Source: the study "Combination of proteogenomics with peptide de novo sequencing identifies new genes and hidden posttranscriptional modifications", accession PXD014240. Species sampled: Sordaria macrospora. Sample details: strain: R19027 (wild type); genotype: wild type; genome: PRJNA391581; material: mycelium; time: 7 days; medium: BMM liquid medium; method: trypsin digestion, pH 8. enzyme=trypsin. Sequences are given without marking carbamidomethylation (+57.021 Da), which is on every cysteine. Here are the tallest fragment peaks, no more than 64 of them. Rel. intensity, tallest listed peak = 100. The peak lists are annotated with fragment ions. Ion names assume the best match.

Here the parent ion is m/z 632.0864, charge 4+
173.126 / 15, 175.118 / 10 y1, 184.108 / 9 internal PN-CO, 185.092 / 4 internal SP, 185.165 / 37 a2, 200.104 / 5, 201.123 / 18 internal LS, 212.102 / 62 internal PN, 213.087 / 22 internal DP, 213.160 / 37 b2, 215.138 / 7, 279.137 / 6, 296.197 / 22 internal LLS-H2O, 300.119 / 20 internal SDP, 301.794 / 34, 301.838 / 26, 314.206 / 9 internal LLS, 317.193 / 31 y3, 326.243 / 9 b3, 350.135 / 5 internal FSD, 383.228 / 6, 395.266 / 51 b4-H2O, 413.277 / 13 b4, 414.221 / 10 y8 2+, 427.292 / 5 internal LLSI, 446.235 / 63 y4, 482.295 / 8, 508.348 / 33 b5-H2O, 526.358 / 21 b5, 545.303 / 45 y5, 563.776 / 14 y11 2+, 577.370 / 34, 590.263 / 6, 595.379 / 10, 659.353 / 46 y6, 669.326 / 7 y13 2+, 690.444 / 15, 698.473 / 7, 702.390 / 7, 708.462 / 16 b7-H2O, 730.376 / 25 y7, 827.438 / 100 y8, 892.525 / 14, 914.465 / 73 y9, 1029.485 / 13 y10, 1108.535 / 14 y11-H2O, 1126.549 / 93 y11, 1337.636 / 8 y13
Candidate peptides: {"VLLSIISLFSDPNPDSPANVEAAR": "99%"}
PTMs: none
Precursor mass error: -0.3 ppm
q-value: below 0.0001
From protein: Ubiquitin-conjugating enzyme E2 2 (SMACR_00799, A0A8S8ZYS3)
Location: 124-147
Order not fixed by the main ion series: V1-L2, I6-D11, P12-N13